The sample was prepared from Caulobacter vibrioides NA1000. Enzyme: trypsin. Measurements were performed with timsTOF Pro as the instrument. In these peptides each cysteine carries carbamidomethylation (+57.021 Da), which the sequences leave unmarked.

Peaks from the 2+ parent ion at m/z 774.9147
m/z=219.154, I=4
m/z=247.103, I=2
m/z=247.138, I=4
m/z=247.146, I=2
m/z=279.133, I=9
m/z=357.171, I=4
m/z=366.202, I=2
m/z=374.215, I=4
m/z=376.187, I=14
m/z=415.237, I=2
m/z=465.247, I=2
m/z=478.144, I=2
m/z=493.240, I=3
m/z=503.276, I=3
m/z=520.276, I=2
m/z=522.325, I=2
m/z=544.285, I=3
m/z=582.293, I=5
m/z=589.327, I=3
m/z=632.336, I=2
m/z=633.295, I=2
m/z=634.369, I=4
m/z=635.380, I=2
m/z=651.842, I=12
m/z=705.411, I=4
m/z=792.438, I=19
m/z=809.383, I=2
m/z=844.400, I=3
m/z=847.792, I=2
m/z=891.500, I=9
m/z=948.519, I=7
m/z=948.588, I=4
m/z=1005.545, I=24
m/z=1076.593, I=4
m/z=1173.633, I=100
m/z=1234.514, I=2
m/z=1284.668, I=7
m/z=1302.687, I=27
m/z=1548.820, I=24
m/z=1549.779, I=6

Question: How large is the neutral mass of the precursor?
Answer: Subtract 1.00728 from the m/z and multiply the result by 2: 1547.815 Da.

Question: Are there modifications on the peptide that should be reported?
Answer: Modifications to report: none.

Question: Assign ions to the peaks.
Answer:
| m/z | ion |
|---|---|
| 374.215 | y3 |
| 634.369 | y5 |
| 705.411 | y6 |
| 792.438 | y7 |
| 891.500 | y8 |
| 948.519 | y9 |
| 1005.545 | y10 |
| 503.276 | y10++ |
| 1076.593 | y11 |
| 1173.633 | y12 |
| 1302.687 | y13 |
| 651.842 | y13++ |
| 247.146 | b2 |
| 376.187 | b3 |
| 544.285 | b5 |
| 1284.668 | y13-H2O |
| 1548.820 | precursor |

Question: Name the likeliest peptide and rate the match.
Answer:
- VFEPAGGVSAFIQAR | very strong, 99%

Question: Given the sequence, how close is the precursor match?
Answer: The m/z calculates to 774.9121, so the error is +3.4 ppm.

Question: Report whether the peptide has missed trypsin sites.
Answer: Count: 0.

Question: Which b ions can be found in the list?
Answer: b2, b3 and b5.